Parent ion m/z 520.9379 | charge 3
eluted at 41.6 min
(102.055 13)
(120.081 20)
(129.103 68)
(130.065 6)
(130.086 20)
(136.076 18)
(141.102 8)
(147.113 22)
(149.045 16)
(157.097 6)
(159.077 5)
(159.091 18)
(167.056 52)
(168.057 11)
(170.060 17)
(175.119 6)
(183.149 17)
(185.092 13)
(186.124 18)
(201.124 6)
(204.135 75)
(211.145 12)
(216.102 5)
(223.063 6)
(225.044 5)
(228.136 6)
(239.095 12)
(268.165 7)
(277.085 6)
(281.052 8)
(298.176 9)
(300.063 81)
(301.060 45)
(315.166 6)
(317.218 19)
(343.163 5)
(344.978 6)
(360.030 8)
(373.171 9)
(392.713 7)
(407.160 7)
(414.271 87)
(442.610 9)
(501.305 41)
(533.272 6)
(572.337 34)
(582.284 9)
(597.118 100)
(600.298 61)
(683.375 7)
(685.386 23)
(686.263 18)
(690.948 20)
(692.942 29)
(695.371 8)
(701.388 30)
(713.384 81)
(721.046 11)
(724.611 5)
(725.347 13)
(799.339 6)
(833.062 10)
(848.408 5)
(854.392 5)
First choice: KEDLGGLM[Oxidation]EASPLGK
Conf.: near certain
Lower-ranked matches: nothing close
Mods: oxidation on M8
Elemental formula: C66H113N17O24S
Calculated monoisotopic mass: 1559.7865 Da
Share of listed intensity explained: 50%
From protein: Leucine rich repeat-containing protein (HMPREF9195_00180, A0AA87TG20)
Observed mass: 1559.792 Da
Residues the ladder does not order: K1-D3, L4-G6
Ion assignments:
(102.055 13) <immonium E>
(120.081 20) <unknown>
(129.103 68) <y1-H2O>
(130.065 6) <unknown>
(130.086 20) <y1-NH3>
(136.076 18) <unknown>
(141.102 8) <unknown>
(147.113 22) <y1>
(149.045 16) <unknown>
(157.097 6) <unknown>
(159.077 5) <unknown>
(159.091 18) <unknown>
(167.056 52) <unknown>
(168.057 11) <unknown>
(170.060 17) <unknown>
(175.119 6) <unknown>
(183.149 17) <unknown>
(185.092 13) <unknown>
(186.124 18) <y2-H2O>
(201.124 6) <unknown>
(204.135 75) <y2>
(211.145 12) <unknown>
(216.102 5) <unknown>
(223.063 6) <unknown>
(225.044 5) <unknown>
(228.136 6) <int(LGG)>
(239.095 12) <unknown>
(268.165 7) <int(PLG)>
(277.085 6) <unknown>
(281.052 8) <unknown>
(298.176 9) <int(SPL)>
(300.063 81) <unknown>
(301.060 45) <unknown>
(315.166 6) <unknown>
(317.218 19) <y3>
(343.163 5) <int(DLGG)>
(344.978 6) <unknown>
(360.030 8) <unknown>
(373.171 9) <b3>
(392.713 7) <unknown>
(407.160 7) <unknown>
(414.271 87) <y4>
(442.610 9) <unknown>
(501.305 41) <y5>
(533.272 6) <unknown>
(572.337 34) <y6>
(582.284 9) <b6-H2O>
(597.118 100) <unknown>
(600.298 61) <b6>
(683.375 7) <y7-H2O>
(685.386 23) <a7>
(686.263 18) <unknown>
(690.948 20) <unknown>
(692.942 29) <unknown>
(695.371 8) <b7-H2O>
(701.388 30) <y7>
(713.384 81) <b7>
(721.046 11) <unknown>
(724.611 5) <unknown>
(725.347 13) <unknown>
(799.339 6) <unknown>
(833.062 10) <unknown>
(848.408 5) <y8>
(854.392 5) <unknown>

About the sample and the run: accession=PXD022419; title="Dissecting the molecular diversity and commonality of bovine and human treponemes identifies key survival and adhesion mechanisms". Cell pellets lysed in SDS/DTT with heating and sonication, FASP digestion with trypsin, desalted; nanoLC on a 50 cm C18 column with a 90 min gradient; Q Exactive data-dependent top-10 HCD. Conditions of this sample: material: cell pellet. Cleavage enzyme: trypsin. Instrument | Q Exactive.